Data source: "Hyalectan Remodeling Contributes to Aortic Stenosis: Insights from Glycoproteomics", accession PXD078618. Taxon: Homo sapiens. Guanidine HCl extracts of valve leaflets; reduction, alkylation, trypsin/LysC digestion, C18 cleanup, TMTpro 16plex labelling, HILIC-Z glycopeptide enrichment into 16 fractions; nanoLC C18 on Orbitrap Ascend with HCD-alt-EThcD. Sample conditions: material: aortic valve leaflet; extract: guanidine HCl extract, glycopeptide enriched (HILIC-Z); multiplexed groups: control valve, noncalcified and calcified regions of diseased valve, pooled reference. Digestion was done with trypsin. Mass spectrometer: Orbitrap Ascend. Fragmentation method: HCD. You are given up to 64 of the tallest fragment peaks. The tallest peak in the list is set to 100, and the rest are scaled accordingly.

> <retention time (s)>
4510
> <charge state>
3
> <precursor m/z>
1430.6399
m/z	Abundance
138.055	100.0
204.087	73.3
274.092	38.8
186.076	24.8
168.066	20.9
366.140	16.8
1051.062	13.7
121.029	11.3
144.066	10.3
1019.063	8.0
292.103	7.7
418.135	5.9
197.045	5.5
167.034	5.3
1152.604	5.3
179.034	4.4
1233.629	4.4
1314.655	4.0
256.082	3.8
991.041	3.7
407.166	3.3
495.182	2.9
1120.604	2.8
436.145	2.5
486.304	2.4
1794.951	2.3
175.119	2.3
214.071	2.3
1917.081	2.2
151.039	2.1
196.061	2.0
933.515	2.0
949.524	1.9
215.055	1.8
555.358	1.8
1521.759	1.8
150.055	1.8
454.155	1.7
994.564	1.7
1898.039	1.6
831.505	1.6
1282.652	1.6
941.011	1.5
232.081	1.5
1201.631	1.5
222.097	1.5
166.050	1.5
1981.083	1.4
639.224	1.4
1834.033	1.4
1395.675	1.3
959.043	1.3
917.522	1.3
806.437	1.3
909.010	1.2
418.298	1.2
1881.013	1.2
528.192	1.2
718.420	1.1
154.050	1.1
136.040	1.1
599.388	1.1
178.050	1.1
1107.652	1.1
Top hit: (+304.21)-M(+15.99)IENGSLSFLPTLR, glycosylated (about 2392 Da of glycan, composition uncertain) (strong)
Precursor neutral mass: 4288.898 Da
Fragment matches: 138.055 oxonium HexNAc fragment; 144.066 oxonium HexNAc fragment; 168.066 oxonium HexNAc-2H2O; 175.119 y1; 186.076 oxonium HexNAc-H2O; 204.087 oxonium HexNAc; 274.092 oxonium NeuAc-H2O; 292.103 oxonium NeuAc; 366.140 oxonium HexHexNAc; 486.304 y4; 528.192 oxonium Hex2HexNAc; 599.388 y5; 949.524 Y0 2+; 1051.062 Y1 2+; 1152.604 b8; 1233.629 Y3 2+; 1282.652 b9-NH3; 1314.655 Y4 2+; 1395.675 Y5 2+; 1898.039 Y0